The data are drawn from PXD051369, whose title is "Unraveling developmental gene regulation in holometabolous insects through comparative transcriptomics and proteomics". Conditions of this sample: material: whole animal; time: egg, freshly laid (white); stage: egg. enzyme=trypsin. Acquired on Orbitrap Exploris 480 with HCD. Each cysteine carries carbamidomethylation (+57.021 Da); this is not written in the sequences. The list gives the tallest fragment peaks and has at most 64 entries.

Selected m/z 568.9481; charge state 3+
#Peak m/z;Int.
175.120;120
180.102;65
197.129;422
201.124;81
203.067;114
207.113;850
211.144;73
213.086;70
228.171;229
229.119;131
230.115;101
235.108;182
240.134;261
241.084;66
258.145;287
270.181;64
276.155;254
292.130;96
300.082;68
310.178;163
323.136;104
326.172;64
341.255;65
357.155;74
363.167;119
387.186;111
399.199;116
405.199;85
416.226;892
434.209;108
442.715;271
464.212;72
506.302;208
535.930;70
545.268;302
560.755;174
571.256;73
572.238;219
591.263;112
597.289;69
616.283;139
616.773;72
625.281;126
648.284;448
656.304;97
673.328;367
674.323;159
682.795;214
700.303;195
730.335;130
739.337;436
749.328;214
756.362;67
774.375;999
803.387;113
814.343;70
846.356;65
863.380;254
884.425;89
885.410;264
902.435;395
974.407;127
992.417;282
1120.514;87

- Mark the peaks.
  211.144 b2-17 | 228.171 b2 | 258.145 y2-18 | 276.155 y2 | 341.255 b3 | 387.186 y3-18 | 405.199 y3 | 535.930 y14^3 | 560.755 y10^2 | 591.263 y5 | 616.283 y11-18^2 | 616.773 y11-17^2 | 625.281 y11^2 | 648.284 y6 | 682.795 y12^2 | 730.335 y13-18^2 | 739.337 y13^2 | 749.328 y7 | 803.387 y14^2 | 846.356 y8-17 | 863.380 y8 | 974.407 y9-18 | 992.417 y9 | 1120.514 y10

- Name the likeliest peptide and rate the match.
  VKLDEKENTGGEEEK
How sure: 0.99
Probable second peptide in the scan: AYQTQEPGSR (2+), giving 175.120 y1 | 235.108 b2 | 363.167 b3 | 416.226 y4 | 464.212 b4 | 545.268 y5 | 673.328 y6 | 774.375 y7 | 902.435 y8